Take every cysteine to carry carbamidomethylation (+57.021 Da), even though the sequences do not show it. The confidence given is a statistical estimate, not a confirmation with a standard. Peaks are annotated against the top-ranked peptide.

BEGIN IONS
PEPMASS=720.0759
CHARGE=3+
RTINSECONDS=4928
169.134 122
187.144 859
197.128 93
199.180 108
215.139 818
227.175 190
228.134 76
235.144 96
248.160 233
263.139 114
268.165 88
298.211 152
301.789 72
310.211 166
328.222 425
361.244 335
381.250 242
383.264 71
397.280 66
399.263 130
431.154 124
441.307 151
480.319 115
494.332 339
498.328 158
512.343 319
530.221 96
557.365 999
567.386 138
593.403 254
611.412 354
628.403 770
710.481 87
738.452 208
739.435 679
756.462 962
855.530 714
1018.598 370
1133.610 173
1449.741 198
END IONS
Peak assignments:
* 248.160 = y2+
* 361.244 = y3+
* 557.365 = y5+
* 628.403 = y6+
* 756.462 = y7+
* 855.530 = y8+
* 1018.598 = y9+
* 1133.610 = y10+
* 215.139 = b2+
* 328.222 = b3+
* 441.307 = b4+
* 512.343 = b5+
* 611.412 = b6+
* 710.481 = b7+
* 738.452 = y7-H2O+
* 739.435 = y7-NH3+
* 197.128 = b2-H2O+
* 310.211 = b3-H2O+
* 494.332 = b5-H2O+
* 593.403 = b6-H2O+
* 187.144 = a2+
* 199.180 = internal II-CO
* 227.175 = internal II
* 228.134 = internal VQ
* 235.144 = internal YV-CO
* 263.139 = internal YV
* 268.165 = internal APV
* 298.211 = internal ILA
* 381.250 = internal APVL
* 383.264 = internal LAVV
* 397.280 = internal ILAV
Proposed sequence: TIILAVVGGNSDYVQAPVLTK 0.99
PTMs: none; Monoisotopic mass: 2157.2045 Da; Precursor error: +0.6 ppm; Bonds covered: 14 of 20; Neutral mass: 2157.206 Da

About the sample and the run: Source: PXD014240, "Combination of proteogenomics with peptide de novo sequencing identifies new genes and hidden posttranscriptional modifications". The sample analysed here came from Sordaria macrospora. The sample: strain: R19027 (wild type); genotype: wild type; genome: PRJNA391581; material: mycelium; time: 7 days; medium: BMM liquid medium; method: trypsin digestion, pH 8. Protein cleavage by trypsin.